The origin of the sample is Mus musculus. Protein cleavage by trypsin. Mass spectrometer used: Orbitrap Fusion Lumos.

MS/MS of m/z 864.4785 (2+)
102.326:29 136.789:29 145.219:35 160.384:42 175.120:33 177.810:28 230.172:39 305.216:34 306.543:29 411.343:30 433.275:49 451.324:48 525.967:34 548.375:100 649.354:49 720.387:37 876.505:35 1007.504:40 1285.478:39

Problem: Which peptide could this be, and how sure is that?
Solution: (+304.21)-QTDAQSASSPK(+304.21), 99%

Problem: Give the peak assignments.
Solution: 548.38 is y2, 649.35 is b3, 433.28 is b1, 451.32 is y1, 720.39 is b4, 305.22 is intact tag

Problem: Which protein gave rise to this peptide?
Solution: Glutamate receptor-interacting protein 1 (Grip1, Q925T6), residues 753 to 763.